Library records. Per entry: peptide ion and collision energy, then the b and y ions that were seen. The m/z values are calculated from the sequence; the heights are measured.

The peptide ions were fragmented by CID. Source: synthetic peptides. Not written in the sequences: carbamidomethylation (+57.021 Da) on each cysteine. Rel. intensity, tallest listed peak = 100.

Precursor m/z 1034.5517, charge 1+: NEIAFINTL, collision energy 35
347.193=2 y3
357.177=14 b3
428.214=12 b4
460.277=3 y4
575.282=59 b5
607.345=22 y5
678.382=15 y6
688.366=100 b6
791.466=16 y7
802.409=27 b7
903.457=90 b8
920.509=1 y8

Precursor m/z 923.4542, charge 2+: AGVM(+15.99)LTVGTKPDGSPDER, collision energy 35
304.162=45 y2
375.170=2 b4
419.188=1 y3
488.254=5 b5
516.241=11 y4
536.297=1 b11(2+)
551.262=2 y10(2+)
589.301=5 b6
603.273=3 y5
622.321=1 b13(2+)
629.307=1 y12(2+)
660.295=98 y6
679.831=3 y13(2+)
688.370=8 b7
714.364=1 b15(2+)
736.373=5 y14(2+)
745.391=5 b8
775.322=3 y7
809.891=17 y15(2+)
836.398=1 b17(2+)
846.439=7 b9
859.425=7 y16(2+)
872.374=100 y8
887.936=3 y17(2+)
974.534=15 b10
1000.469=21 y9
1071.587=1 b11
1101.517=18 y10
1158.539=79 y11
1186.614=61 b12
1243.635=1 b13
1257.607=24 y12
1330.667=6 b14
1358.655=22 y13
1427.720=1 b15
1471.739=8 y14
1542.747=56 b16
1618.774=1 y15
1671.789=7 b17

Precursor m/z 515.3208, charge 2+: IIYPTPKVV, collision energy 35
217.155=2 y2
227.175=44 b2
272.179=1 y5(2+)
320.705=2 y6(2+)
345.250=20 y3
390.239=47 b3
402.237=95 y7(2+)
407.247=1 b7(2+)
442.302=17 y4
456.781=16 b8(2+)
458.779=1 y8(2+)
487.292=2 b4
543.350=3 y5
588.339=10 b5
640.403=100 y6
685.392=1 b6
803.466=100 y7
813.487=4 b7
912.555=8 b8
916.550=1 y8

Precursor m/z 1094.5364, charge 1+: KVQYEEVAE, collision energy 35
318.166=1 y3
356.229=1 b3
447.209=1 y4
519.293=3 b4
576.251=1 y5
648.335=11 b5
739.314=1 y6
777.378=23 b6
867.373=2 y7
876.446=100 b7
947.483=89 b8
966.441=1 y8